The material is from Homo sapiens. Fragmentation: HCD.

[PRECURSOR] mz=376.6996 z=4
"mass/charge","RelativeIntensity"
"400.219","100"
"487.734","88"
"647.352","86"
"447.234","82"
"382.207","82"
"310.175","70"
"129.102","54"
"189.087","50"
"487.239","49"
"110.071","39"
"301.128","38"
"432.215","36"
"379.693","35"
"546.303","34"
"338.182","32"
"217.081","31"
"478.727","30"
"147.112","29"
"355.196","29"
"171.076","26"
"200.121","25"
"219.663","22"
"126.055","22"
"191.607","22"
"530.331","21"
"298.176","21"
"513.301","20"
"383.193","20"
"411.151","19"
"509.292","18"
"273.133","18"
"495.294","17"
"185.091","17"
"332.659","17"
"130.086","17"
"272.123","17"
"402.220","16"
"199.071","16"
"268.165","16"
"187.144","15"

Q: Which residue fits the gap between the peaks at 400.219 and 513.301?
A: The gap amounts to 113.082; the matching residue is leucine or isoleucine (L/I) at residue mass 113.084.

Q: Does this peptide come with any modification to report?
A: No, none to report.

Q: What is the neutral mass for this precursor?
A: 1502.769 Da. Working: subtract the proton mass 1.00728 from the m/z, then multiply by 4.

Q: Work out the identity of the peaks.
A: H immonium at 110.07; y1-H2O at 129.10; y1-NH3 at 130.09; y1 at 147.11; int(SP) at 185.09; int(SE-CO) at 189.09; b4-H2O++ at 191.61; int(SE-H2O) at 199.07; int(SE) at 217.08; int(SPS) at 272.12; int(HY-CO) at 273.13; int(PSL) at 298.18; int(HY) at 301.13; y2 at 310.18; int(TVH) at 338.18; y6-H2O++ at 379.69; b4-H2O at 382.21; b4-NH3 at 383.19; b4 at 400.22; y7++ at 432.22; y3 at 447.23; y8-H2O++ at 487.24; y8-NH3++ at 487.73; b5-H2O at 495.29; b5 at 513.30; y4 at 546.30; y5 at 647.35

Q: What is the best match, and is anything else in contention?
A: KSPSLQSETVHYK
Est. probability: 0.99
Runners-up: none in contention

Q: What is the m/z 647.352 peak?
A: m/z 647.352 corresponds to y5, i.e. the last 5 residues (TVHYK), charge 1+.

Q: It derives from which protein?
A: E3 ubiquitin-protein ligase MGRN1 (MGRN1, O60291), residues 152 to 164.

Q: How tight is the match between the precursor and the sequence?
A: The calculated m/z equals 376.7005; accordingly, the error equals -2.4 ppm.